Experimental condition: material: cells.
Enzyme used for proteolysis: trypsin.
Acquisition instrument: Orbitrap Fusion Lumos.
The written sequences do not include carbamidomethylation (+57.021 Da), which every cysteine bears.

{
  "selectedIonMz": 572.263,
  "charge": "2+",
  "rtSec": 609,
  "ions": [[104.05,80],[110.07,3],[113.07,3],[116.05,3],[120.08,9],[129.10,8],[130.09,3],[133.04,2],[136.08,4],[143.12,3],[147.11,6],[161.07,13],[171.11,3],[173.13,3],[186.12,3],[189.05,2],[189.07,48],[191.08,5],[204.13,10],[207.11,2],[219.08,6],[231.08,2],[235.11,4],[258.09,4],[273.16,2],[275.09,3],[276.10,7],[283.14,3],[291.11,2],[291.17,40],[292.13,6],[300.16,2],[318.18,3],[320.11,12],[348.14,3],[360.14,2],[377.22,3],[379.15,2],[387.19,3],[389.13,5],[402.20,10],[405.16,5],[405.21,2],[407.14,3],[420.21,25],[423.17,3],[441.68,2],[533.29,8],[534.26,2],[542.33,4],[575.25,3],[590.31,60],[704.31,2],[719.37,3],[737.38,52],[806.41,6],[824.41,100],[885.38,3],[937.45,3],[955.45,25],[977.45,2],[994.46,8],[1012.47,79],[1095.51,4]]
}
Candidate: MGMSFGLESGK (firm)
Monoisotopic mass: 1142.5100 Da
Bond coverage: 10 of 10
Residues the ladder does not order: none
Assigned peaks:
m/z 824.41: y8
m/z 104.05: imm(M)
m/z 1012.47: y10
m/z 590.31: y6
m/z 737.38: y7
m/z 189.07: b2
m/z 291.17: y3
m/z 955.45: y9
m/z 420.21: y4
m/z 161.07: a2
m/z 320.11: b3
m/z 402.20: y4-H2O
m/z 204.13: y2
m/z 120.08: imm(F)
m/z 533.29: y5
m/z 129.10: y1-H2O
m/z 994.46: y10-H2O
m/z 276.10: int. GMS
m/z 806.41: y8-H2O
m/z 219.08: int. MS
m/z 147.11: y1
m/z 292.13: int. SFG
m/z 389.13: b4-H2O
m/z 191.08: int. MS-CO
m/z 258.09: int. GMS-H2O
m/z 235.11: int. SF
m/z 186.12: y2-H2O
m/z 171.11: int. GL
m/z 407.14: b4
m/z 719.37: y7-H2O
m/z 937.45: y9-H2O
m/z 423.17: int. GMSF
m/z 318.18: int. FGL
m/z 143.12: int. GL-CO
m/z 130.09: y1-NH3
m/z 379.15: a4
m/z 207.11: int. SF-CO
m/z 273.16: y3-H2O
m/z 405.21: int. SFGL
m/z 300.16: int. GLE